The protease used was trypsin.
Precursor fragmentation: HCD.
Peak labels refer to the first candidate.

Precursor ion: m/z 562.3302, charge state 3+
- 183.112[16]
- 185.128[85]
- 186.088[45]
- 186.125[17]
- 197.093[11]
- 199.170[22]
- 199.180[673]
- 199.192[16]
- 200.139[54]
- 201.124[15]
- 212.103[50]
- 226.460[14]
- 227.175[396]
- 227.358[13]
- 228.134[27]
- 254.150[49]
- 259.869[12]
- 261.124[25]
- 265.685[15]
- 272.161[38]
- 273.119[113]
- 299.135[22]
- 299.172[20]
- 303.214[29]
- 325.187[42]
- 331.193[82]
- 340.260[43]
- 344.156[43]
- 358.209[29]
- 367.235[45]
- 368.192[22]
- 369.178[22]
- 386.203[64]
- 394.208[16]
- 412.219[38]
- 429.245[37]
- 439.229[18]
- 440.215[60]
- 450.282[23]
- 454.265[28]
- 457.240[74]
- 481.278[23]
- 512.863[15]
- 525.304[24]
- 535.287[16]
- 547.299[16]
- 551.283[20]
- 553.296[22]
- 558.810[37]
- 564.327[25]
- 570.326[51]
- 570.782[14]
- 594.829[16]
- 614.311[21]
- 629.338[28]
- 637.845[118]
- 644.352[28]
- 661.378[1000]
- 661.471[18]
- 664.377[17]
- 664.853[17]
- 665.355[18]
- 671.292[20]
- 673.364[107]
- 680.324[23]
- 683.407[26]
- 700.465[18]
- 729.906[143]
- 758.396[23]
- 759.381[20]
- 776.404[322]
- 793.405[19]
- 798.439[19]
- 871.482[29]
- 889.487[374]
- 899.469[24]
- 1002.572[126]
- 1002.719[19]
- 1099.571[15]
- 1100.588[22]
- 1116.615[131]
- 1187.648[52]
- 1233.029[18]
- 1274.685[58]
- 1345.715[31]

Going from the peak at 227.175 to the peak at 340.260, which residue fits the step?
Measured gap 113.085 versus residue mass 113.084: a match to leucine or isoleucine (L/I).

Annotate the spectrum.
y2+ +KR 303.214, y3+ +F 450.282, y4+ +N 564.327, y5+ +P 661.378, y5++ 331.193, y6+ +D 776.404, y7+ +L 889.487, y8+ +L 1002.572, y9+ +N 1116.615, y9++ 558.810, y10+ +A 1187.648, y11+ +S 1274.685, y11++ 637.845, y12+ +A 1345.715, y12++ 673.364, y13++ +L 729.906, b2+ +LL 227.175, b3+ +L 340.260, b7+ 683.407, y4-NH3+ 547.299, y5-NH3+ 644.352, y6-H2O+ 758.396, y6-NH3+ 759.381, y7-H2O+ 871.482, y11-NH3++ 629.338, y12-NH3++ 664.853, a2+ 199.180, int. LA 185.128, int. AN 186.088, int. NL-CO 200.139, int. PN 212.103, int. NL 228.134, int. LAS-H2O 254.150, int. LAS 272.161, int. SAN 273.119, int. ANL 299.172, int. ASAN 344.156, int. SANL 386.203, int. LDPN 440.215, y12-NH3++ isotope 665.355

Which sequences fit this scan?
{"LLLASANLLDPNFKR": "99%"}